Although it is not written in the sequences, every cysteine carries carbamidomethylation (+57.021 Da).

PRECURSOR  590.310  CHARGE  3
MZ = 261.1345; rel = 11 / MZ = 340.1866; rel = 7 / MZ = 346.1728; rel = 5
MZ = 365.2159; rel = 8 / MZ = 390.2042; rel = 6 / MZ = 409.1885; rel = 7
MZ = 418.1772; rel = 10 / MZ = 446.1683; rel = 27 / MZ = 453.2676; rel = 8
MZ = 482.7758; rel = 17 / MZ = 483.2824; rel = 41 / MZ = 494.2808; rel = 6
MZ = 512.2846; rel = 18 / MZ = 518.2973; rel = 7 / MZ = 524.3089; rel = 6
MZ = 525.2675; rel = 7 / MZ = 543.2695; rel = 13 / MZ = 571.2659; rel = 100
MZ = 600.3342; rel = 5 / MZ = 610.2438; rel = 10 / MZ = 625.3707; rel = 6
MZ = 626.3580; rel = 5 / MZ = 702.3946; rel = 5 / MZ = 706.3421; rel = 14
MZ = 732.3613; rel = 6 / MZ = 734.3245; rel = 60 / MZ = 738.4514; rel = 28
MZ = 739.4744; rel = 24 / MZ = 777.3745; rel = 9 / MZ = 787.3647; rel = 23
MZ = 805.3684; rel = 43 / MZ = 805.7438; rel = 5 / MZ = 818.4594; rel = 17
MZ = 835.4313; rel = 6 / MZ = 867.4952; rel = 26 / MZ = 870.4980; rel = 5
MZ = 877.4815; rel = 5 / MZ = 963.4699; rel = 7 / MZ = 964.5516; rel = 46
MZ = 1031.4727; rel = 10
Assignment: (+26.02)-HPYFYAPELLFFAK
P(correct): 0.80
Not ruled out: none
Precursor neutral mass: 1767.908 Da
Ions assigned:
* 261.13 = b_2+
* 340.19 = int. PEL
* 365.22 = y_3+
* 453.27 = int. PELL
* 482.78 = y_8++
* 512.28 = y_4+
* 518.30 = y_9++
* 543.27 = a_4+
* 571.27 = b_4+
* 600.33 = int. PELLF
* 625.37 = y_5+
* 734.32 = b_5+
* 738.45 = y_6+
* 777.37 = a_6+
* 787.36 = b_6-H2O+
* 805.37 = b_6+
* 867.50 = y_7+
* 964.55 = y_8+
* 1031.47 = b_8+

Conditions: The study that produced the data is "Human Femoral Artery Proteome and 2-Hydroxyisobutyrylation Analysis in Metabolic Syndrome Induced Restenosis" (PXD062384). The sample originates from Homo sapiens. Digest: trypsin. Tandem mass spectra were obtained on timsTOF Pro. Multiply charged fragments may be listed at their singly charged m/z, since the data were charge-deconvoluted.